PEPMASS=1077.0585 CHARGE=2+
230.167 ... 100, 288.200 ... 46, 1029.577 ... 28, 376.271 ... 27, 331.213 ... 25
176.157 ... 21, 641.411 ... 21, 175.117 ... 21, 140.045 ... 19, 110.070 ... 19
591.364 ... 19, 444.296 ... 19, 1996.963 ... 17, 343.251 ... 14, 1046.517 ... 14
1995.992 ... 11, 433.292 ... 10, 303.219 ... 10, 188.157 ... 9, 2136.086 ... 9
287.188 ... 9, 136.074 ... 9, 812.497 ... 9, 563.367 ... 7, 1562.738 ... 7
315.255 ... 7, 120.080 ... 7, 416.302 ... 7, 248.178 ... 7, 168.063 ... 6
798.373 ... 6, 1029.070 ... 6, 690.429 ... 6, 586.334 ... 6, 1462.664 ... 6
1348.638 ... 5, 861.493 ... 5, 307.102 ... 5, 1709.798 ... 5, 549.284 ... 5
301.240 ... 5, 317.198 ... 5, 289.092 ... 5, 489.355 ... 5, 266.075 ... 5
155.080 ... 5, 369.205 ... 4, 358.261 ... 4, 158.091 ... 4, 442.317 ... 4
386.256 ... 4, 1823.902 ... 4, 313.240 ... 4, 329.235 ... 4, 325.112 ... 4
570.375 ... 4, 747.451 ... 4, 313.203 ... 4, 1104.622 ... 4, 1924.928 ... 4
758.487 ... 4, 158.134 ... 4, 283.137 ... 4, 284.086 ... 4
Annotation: 175.117 (y1 +R), 288.200 (y2 +L), 1562.738 (y14), 1709.798 (y15 +F), 331.213 (b1 +(tmt)-T), 444.296 (b2 +L), 591.364 (b3 +F), 690.429 (b4 +V), 747.451 (b5 +G), 861.493 (b6 +N), 158.091 (y1-NH3), 303.219 (a1), 416.302 (a2), 563.367 (a3), 120.080 (immonium F), 230.167 (intact tag)
Possible identities:
1) (tmt)-TLFVGNLETGISC(cam)Q(deam)DLR (more likely than not)
2) (tmt)-TLFVGNLETGISC(cam)QDLR at M+1 (less likely)

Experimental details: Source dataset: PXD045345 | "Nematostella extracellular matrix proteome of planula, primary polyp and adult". Species: Nematostella vectensis. Mesoglea decellularized with N-lauryl-sarcosinate and water washes; proteins solubilized in 1 M DTT at 90 °C, TCA precipitated, SP3 trypsin digestion, TMT10plex labelling pooled as TMT9plex, offline high pH RP fractionation, LC-MS/MS on Q Exactive. Experimental condition: material: decellularized mesoglea (extracellular matrix). The digest was prepared with trypsin. Measured on Q Exactive.